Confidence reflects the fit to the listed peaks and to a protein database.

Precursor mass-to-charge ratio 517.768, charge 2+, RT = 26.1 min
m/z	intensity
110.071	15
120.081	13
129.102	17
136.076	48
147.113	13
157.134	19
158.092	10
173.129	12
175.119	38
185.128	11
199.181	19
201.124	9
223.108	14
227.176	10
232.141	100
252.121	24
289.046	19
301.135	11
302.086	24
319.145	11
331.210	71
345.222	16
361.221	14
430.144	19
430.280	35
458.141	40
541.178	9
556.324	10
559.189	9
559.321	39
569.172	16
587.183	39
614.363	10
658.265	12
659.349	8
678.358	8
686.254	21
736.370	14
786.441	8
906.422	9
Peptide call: KLM[Oxidation]AVEDGR, good, 95%
Modifications: oxidation on M3 | Elemental formula: C42H75N13O15S | Intensity explained: 25%
Annotated peaks:
110.071	15	?
120.081	13	?
129.102	17	?
136.076	48	?
147.113	13	?
157.134	19	?
158.092	10	y1-NH3
173.129	12	?
175.119	38	y1
185.128	11	?
199.181	19	?
201.124	9	?
223.108	14	?
227.176	10	?
232.141	100	y2
252.121	24	?
289.046	19	?
301.135	11	?
302.086	24	?
319.145	11	?
331.210	71	?
345.222	16	?
361.221	14	a3
430.144	19	?
430.280	35	?
458.141	40	?
541.178	9	?
556.324	10	?
559.189	9	?
559.321	39	b5
569.172	16	?
587.183	39	?
614.363	10	?
658.265	12	?
659.349	8	?
678.358	8	?
686.254	21	?
736.370	14	?
786.441	8	?
906.422	9	y8

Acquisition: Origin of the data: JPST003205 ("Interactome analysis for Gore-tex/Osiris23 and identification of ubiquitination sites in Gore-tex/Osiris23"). The sample derives from Drosophila melanogaster. The study asks how the ER protein Gore-tex/Osiris23 (Gox) drives nanopore formation in Drosophila olfactory hair cuticle through ER-phagy and endocytosis. Affinity purification mass spectrometry of tagged Gox expressed in S2 cells was used to find interacting proteins, and a PTM analysis mapped Gox ubiquitination sites. The sample: strain: Schneider 2 (S2) cells; material: cultured cells; medium: Sf-900II serum-free medium. Digestion of the proteins employed trypsin.